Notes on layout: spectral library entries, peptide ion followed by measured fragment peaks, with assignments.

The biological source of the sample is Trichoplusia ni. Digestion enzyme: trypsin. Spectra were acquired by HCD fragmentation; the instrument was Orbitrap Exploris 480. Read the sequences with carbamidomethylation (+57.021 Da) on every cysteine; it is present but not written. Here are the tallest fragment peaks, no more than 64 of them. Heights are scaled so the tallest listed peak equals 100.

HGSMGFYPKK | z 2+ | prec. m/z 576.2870
120.08:6 immonium F,129.10:69 y1-H2O,129.11:4,130.07:3,130.09:14 y1-NH3
136.08:28 immonium Y,138.07:5,147.11:26 y1,167.09:9 a2,175.09:7
195.09:48 b2,203.09:4,226.16:100 internal PK,234.10:5,244.17:6
257.20:7 y2-H2O,264.11:4 b3-H2O,275.21:19 y2,282.12:11 b3,333.13:3 internal GSMG
354.25:5 y3-H2O,372.26:72 y3,372.29:4,385.17:4 a4,389.22:6 internal YPK
395.15:3 b4-H2O,413.16:7 b4,434.19:2,452.17:2 b5-H2O,462.18:3
470.18:12 b5,480.20:4,512.24:6,532.31:4,535.33:9 y4
550.16:2,558.78:2,567.29:10 prec-H2O^2,572.23:3,589.26:18 a6
599.24:8 b6-H2O,617.25:47 b6,625.25:4,704.33:2,711.44:2
712.44:3,734.32:7,735.31:4,739.42:8 y6,744.30:3
752.32:41 a7,762.31:14 b7-H2O,776.39:5,780.32:74 b7,847.42:4
870.46:9 y7,886.41:3,948.47:3,957.49:19 y8,996.51:3 y9-H2O
1005.47:4 b9,1014.51:41 y9,1019.52:4,1023.48:3
Reliability: almost certain

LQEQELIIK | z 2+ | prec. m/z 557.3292
120.08:6,129.07:6,129.10:17 y1-H2O,130.09:18 y1-NH3,131.12:100
136.08:7,147.11:35 y1,157.13:10,197.13:12,199.18:16
208.10:11,214.16:5 a2,215.14:12,217.08:9,225.12:25 b2-NH3
227.18:21,230.11:9,240.10:10,241.08:5,242.15:41 b2
246.13:7,257.10:6,258.11:15,258.15:7,260.20:27 y2
274.12:13,284.16:6,369.14:22 internal EQE-H2O,371.20:10 b3,373.28:15 y3
376.22:22,387.15:15 internal EQE,445.25:6,482.23:13 b4-NH3,486.37:14 y4
491.79:32 y8-H2O^2,498.19:18,500.24:16 internal EQEL,590.35:9,591.36:9
611.27:13 b5-NH3,613.32:17,615.41:17 y5,634.32:6,657.85:11
673.37:8,674.37:13,724.36:7 b6-NH3,726.44:9 y6-NH3,737.42:8
738.43:14,743.47:17 y6,747.41:6,748.41:6,772.44:7
773.44:16,838.47:9,839.48:28,854.51:8 y7-H2O,872.51:62 y7
886.52:13,983.55:28 y8-NH3,999.50:8,1000.59:10
Reliability: almost certain

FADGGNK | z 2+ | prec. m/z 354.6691
120.08:100 immonium F,129.10:12 y1-H2O,130.84:2,147.11:4 y1,148.58:2
167.90:2,186.12:2,191.12:22 a2,212.20:2,219.11:6 b2
221.76:2,226.12:4,230.08:3 internal DGG,244.13:2 y2-NH3,254.80:2
261.16:5 y2,318.18:3 y3,341.61:2,358.18:2 y4-NH3,375.20:14 y4
397.44:3,455.19:3,490.23:15 y5,544.24:2 y6-NH3,546.44:2
561.27:17 y6
Reliability: almost certain

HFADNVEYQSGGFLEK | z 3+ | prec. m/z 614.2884
120.08:29 immonium F,129.10:68 y1-H2O,133.04:38,136.08:84 immonium Y,147.11:10 y1
175.12:16,199.07:8,226.12:12,254.16:14,258.15:9 y2-H2O
262.09:17,262.15:17,262.67:9,276.67:10,285.14:16 b2
290.08:29,292.13:10,324.21:16,325.16:9,333.19:22
333.21:11,342.19:11,389.24:9 y3,419.13:14,471.20:9 b4
480.26:73,524.33:12,535.30:28,542.76:11,552.33:43
585.25:51 b5,591.18:9,595.29:53,620.39:13,628.79:15
637.42:35,648.39:38,650.35:15 y6,656.32:11 a6,665.41:100
684.31:48 b6,684.80:11,693.31:12,693.81:12,726.33:28
733.48:10,737.39:43 y7,748.82:17,750.50:23,757.83:11
761.47:22,778.50:40,813.36:37 b7,827.38:65,828.84:9
829.37:11,837.85:36,848.42:13 y8-NH3,938.42:11,956.42:49
1028.51:15 y9,1084.52:19,1256.57:18,1385.61:9
Reliability: almost certain

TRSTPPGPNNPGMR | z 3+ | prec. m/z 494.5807
155.08:4 internal PG,167.08:5,175.12:13 y1,184.11:6 internal PN-CO,209.63:8
212.10:16 internal PN,212.14:3,223.62:4 b4^2,230.62:20 y4^2,241.13:8 b2-NH3
250.14:6,252.14:4 internal PPG,258.15:17,263.14:15 b5-H2O^2,270.62:45
272.15:20 b5^2,306.16:4 y2,309.12:5,320.68:6 b6^2,326.15:7 internal PNN
340.18:6 b7-H2O^2,349.19:7 b7^2,363.18:14 y3,366.18:4 internal PGPN,393.19:21 y7^2
397.71:4 b8^2,402.21:11,414.94:4,418.24:13 a4,428.23:13 b4-H2O
432.23:5,443.21:10 y4-NH3,446.24:92 b4,454.24:4,460.24:84 y4
463.23:3 internal PPGPN,470.23:5 y9^2,483.23:4,488.91:5 prec-NH3^3,518.76:6 y10^2
519.26:8 y10^2 13C,557.25:4 y5-NH3,560.25:4,574.28:38 y5,574.33:4
653.34:4,669.37:23 a7,671.30:5 y6-NH3,688.32:31 y6,697.37:100 b7
699.29:22,699.37:5,768.35:7 y7-NH3,785.38:27 y7,789.41:5
825.37:13 y8-NH3,842.40:46 y8,908.47:12 b9,922.43:9 y9-NH3,925.49:4
939.45:24 y9,1022.51:3 b10,1023.51:4,1532.94:3
Reliability: almost certain